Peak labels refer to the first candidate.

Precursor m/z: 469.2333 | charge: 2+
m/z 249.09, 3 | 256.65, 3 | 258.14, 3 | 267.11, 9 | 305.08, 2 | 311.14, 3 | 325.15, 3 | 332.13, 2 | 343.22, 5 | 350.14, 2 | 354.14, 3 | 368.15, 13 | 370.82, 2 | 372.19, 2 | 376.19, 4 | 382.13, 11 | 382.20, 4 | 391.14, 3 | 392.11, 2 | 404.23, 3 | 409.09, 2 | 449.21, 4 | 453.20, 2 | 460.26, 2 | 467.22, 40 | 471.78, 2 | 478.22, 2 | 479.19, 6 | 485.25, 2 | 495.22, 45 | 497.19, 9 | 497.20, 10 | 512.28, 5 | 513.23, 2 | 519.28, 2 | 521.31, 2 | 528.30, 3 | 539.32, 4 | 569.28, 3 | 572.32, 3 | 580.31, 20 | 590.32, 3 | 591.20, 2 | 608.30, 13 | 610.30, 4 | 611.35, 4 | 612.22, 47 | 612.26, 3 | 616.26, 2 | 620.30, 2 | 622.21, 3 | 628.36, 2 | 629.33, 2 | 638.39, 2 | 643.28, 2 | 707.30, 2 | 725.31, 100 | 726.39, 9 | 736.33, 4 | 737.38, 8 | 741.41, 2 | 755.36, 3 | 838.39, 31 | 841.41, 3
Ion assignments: 368.15 -> y3 | 612.22 -> y5 | 725.31 -> y6 | 838.39 -> y7 | 350.14 -> y3-H2O | 479.19 -> y4-H2O | 707.30 -> y6-H2O | 267.11 -> internal EH | 382.13 -> internal DEH | 495.22 -> internal IDEH
Leading candidate: VLIDEHPD
Chance of being right: 0.99
Not ruled out: none
Modified residues: none; Monoisotopic mass: 936.4553 Da; Share of listed intensity explained: 52%; Backbone bonds with an ion: 4 of 7; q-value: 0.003; Protein match: aldehyde dehydrogenase (NAD(+)) (CCNA_01274, A0A0H3C7Q9); Stretches of unproven order: D4-E5, H6-D8

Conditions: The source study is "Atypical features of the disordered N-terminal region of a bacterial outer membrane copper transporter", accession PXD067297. The sample was sourced from Caulobacter vibrioides NA1000. Sample details: strain: NA1000; medium: PYE. The digesting enzyme was trypsin. Measured on timsTOF Pro.